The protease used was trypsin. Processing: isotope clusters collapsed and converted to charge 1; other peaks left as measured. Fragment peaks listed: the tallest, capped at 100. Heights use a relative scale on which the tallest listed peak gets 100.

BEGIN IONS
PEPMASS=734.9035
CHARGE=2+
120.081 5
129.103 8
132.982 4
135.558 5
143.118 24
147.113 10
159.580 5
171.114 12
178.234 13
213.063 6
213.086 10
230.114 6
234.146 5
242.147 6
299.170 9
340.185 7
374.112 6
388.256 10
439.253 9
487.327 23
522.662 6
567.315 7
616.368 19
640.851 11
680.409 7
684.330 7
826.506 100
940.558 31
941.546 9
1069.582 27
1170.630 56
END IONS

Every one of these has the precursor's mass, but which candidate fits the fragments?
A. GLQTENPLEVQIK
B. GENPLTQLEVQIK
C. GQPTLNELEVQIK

A, peptide GLQTENPLEVQIK.

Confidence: 99%
What each peak is:
  129.10 y1-H2O
  143.12 a2
  147.11 y1
  171.11 b2
  230.11 internal-QT
  299.17 b3
  340.19 internal-PLE
  388.26 y3
  439.25 internal-PLEV
  487.33 y4
  567.32 internal-PLEVQ
  616.37 y5
  640.85 y11-H2O++
  826.51 y7
  940.56 y8
  1069.58 y9
  1170.63 y10